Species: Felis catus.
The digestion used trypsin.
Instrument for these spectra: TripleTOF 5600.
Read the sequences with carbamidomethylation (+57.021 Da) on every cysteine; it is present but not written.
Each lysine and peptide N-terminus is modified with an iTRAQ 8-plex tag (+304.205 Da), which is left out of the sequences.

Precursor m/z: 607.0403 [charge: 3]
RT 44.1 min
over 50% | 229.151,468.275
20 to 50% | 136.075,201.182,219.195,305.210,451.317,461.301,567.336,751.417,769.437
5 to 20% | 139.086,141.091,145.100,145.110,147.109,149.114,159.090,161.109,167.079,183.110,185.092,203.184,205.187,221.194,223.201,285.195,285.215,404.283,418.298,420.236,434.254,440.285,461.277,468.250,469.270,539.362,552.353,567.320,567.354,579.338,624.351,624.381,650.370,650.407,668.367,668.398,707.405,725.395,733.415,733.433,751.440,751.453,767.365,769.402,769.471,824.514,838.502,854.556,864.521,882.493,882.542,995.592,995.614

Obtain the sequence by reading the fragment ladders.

At charge 3+, a precursor m/z of 607.0403 gives a neutral mass of 1818.099 Da.

From a start of one proton (1.007), the b ions read from the N-terminal end:
b1 468.275: +467.268 = Y with the terminal +304.21
b2 567.336: +99.061 = V
b3 668.398: +101.062 = T
b4 769.437: +101.039 = T
b6 995.614: +226.177 = a gap consistent with L/I + L/I
Remainder from the last b ion to MH+ minus water: 805.48 = a gap that this step does not resolve

These steps get as far as YVTT(226.177 Da)(805.48 Da), leaving the gaps open.

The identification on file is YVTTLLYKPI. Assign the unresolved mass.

The gap of 226.177 is LL, calculated 226.168.
The gap of 805.48 is YK(+304.21)PI, calculated 805.500.
Its calculated mass is 1818.112 Da, and the precursor gives 1818.099.

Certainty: very strong
Explained peaks: y2 +PI = 229.151, y4 +YK = 824.514, b1 +Y = 468.275, b2 +V = 567.336, b3 +T = 668.398, b4 +T = 769.437, b6 +LL = 995.614, y7-18^2 = 567.354, b3-18 = 650.370, b4-18 = 751.440, b5-18 = 864.521, a1 = 440.285, immonium Y = 136.075, whole tag = 305.210